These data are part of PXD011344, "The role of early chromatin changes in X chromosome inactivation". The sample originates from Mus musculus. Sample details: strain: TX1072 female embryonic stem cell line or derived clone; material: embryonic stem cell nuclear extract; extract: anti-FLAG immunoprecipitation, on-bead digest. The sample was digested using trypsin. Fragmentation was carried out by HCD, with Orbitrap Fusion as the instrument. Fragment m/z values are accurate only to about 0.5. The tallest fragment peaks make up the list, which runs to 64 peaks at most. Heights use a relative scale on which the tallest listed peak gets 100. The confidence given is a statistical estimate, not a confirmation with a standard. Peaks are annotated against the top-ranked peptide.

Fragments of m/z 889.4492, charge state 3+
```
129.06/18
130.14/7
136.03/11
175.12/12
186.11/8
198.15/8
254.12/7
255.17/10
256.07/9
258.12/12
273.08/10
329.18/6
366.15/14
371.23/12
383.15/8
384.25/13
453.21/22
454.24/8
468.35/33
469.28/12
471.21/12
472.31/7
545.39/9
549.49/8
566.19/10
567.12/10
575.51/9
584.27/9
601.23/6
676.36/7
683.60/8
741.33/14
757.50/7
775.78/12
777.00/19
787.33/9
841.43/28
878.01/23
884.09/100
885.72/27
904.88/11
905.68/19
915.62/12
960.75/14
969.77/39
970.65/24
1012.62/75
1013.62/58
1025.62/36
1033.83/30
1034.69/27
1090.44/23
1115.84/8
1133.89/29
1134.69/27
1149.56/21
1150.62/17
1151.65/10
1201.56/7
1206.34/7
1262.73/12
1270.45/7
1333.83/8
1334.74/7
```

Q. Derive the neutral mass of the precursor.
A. 2665.326 Da; that is (m/z − 1.00728) times 3.

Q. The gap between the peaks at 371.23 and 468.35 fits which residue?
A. Peak-to-peak difference 97.12; matches proline (P), residue mass 97.05.

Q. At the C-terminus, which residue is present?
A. R, that is, arginine.

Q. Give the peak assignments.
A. 175.12 = y1 +R, 371.23 = y3 +PV, 468.35 = y4 +P, 915.62 = y8, 1012.62 = y9 +P, 1149.56 = y10 +H, 575.51 = y10^2, 1262.73 = y11 +L, 741.33 = y13^2 +FA, 904.88 = y16^2 +QEA, 969.77 = y17^2 +E, 1033.83 = y18^2 +Q, 1090.44 = y19^2 +L, 1133.89 = y20^2 +S, 186.11 = b2 +QG, 273.08 = b3 +S, 601.23 = b6 +QSL, 549.49 = y5-18, 960.75 = y17-18^2, 255.17 = b3-18, 383.15 = b4-18, 384.25 = b4-17, 471.21 = b5-17, 584.27 = b6-17, 841.43 = b8-17 or y15^2, 469.28 = y4 M+1, 1013.62 = y9 M+1, 1150.62 = y10 M+1

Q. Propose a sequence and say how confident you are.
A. QGSQSLQEQEAFALHPSNFVPPVR - 99%

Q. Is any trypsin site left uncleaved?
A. No, none.